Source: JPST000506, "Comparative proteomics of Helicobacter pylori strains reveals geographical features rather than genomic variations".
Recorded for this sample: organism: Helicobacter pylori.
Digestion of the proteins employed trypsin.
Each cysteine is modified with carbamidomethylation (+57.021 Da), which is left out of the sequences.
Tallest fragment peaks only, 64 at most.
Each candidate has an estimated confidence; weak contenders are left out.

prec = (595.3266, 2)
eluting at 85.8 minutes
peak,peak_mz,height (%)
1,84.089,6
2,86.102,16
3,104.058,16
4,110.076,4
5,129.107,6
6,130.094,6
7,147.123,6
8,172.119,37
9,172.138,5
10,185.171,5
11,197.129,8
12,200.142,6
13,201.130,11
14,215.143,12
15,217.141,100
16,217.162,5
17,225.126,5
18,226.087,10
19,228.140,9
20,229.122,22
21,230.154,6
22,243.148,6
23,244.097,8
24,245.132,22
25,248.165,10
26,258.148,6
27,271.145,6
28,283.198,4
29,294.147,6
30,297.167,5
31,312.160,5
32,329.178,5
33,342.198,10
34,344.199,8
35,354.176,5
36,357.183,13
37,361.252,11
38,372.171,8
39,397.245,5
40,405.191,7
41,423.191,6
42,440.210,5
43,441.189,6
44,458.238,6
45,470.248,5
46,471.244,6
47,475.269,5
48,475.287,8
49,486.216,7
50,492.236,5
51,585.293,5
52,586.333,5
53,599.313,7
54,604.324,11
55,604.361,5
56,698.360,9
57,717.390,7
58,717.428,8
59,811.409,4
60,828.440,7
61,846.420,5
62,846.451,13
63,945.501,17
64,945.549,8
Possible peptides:
1) MLVEIENLTK, probability 0.65
2) MIVEIENLTK, probability 0.35
The I/L forms fit the peaks equally well.
Measured neutral mass: 1188.639 Da
Annotation, assuming the first:
| m/z | ion |
|---|---|
| 217.14 | a2 |
| 245.13 | b2 |
| 357.18 | internal-IEN |
| 846.45 | y7 |
| 361.25 | y3 |
| 604.32 | y5 |
| 248.17 | y2 |
| 945.55 | y8 |
| 344.20 | b3 |
| 717.43 | y6 |
| 475.29 | y4 |
| 828.44 | y7-H2O |
| 486.22 | internal-EIEN |
| 294.15 | y5-NH3^2 |
| 230.15 | y2-H2O |
| 471.24 | internal-VEIE |
| 329.18 | internal-NLT |
| 586.33 | b5 |
| 811.41 | b7-H2O |